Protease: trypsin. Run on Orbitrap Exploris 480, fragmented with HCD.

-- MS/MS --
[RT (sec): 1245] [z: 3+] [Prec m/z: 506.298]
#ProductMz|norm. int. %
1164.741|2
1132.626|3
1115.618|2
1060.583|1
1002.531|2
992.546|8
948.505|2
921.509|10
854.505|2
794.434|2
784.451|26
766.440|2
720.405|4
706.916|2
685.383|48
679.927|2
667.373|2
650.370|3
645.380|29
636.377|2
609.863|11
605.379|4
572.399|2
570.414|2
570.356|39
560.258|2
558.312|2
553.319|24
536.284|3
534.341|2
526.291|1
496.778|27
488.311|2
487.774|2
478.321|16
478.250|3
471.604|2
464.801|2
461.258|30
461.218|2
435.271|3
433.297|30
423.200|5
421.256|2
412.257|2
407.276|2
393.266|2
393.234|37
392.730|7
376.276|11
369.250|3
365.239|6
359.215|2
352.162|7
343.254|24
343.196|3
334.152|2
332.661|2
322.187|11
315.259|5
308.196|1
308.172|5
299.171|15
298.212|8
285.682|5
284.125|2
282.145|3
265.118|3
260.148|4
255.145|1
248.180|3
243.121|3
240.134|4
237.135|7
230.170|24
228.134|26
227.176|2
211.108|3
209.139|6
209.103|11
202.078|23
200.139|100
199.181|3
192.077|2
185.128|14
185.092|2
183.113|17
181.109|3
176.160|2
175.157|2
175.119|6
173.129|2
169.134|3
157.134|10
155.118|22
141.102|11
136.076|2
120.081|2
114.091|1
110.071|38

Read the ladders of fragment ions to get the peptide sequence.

Precursor (3+) at m/z 506.298: neutral mass 1515.872 Da.

y ions, from the C-terminus, starting at water plus a proton (19.018):
y1 376.276: +357.258 = K(+229.16)
y2 433.297: +57.021 = G
y3 570.356: +137.059 = H
y4 685.383: +115.027 = D
y5 784.451: +99.068 = V
y6 921.509: +137.058 = H
y7 992.546: +71.037 = A
Last y -> MH+ (whole peptide): 524.33 = a gap (residues unknown)

Starting from a proton (1.007), the b series reads from the N-terminus:
b2 228.134: +227.127 = a mass that would fit A + R, or L/I + N, or Q + V
b3 299.171: +71.037 = A
b4 412.257: +113.086 = L/I

b 412.257 plus y 992.546 differs from the neutral mass plus two protons by 113.08 = L/I

So far the sequence reads {227.127}ALLAHVDHGK[TMT6plex], with masses in place of the unread parts. L stands for leucine or isoleucine, which have the same mass.

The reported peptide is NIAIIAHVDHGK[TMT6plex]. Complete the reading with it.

227.127 Da is NI, whose residues add up to 227.127.
The whole peptide comes to 1515.872 Da, against 1515.872 measured.

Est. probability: 0.99
Annotation: 376.276 y_1, 433.297 y_2, 570.356 y_3, 285.682 y_3++, 685.383 y_4, 343.196 y_4++, 784.451 y_5, 392.730 y_5++, 921.509 y_6, 461.258 y_6++, 992.546 y_7, 496.778 y_7++, 553.319 y_8++, 609.863 y_9++, 645.380 y_10++, 228.134 b_2, 299.171 b_3, 412.257 b_4, 667.373 y_4-H2O, 766.440 y_5-H2O, 487.774 y_7-H2O++, 636.377 y_10-H2O++, 211.108 b_2-NH3, 282.145 b_3-NH3, 200.139 a_2, 157.134 int IA-CO, 181.109 int AH-CO, 185.128 int IA, 199.181 int II-CO, 209.103 int AH, 209.139 int HV-CO, 227.176 int II, 237.135 int HV, 298.212 int IAI, 308.172 int AHV, 322.187 int IAH, 352.162 int HVD, 369.250 int AIIA, 421.256 int IAHV, 423.200 int AHVD, 435.271 int IIAH, 110.071 H immonium, 230.170 tag ion